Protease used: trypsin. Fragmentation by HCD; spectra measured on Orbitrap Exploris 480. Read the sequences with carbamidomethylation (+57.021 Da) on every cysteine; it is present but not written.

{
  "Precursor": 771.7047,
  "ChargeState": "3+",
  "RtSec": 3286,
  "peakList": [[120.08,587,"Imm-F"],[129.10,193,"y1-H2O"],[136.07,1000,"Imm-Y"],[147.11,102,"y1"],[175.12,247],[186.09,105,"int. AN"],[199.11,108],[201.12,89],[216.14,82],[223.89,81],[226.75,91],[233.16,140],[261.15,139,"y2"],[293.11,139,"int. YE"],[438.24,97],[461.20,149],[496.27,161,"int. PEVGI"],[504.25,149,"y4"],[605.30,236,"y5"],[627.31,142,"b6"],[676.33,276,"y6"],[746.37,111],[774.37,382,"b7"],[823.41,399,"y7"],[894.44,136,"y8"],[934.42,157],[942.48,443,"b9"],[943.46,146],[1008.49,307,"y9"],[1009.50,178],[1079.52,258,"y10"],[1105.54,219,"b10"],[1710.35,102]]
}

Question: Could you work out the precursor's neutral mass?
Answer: The expression (m/z − 1.00728) × 3 evaluates to 2312.092 Da.

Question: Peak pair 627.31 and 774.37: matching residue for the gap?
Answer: A difference of 147.06 is observed; it matches phenylalanine (F), residue mass 147.07.

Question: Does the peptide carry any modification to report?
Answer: None.

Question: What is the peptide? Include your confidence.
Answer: MPEVGIFPAYEANAFATGWNK
Posterior probability: 99%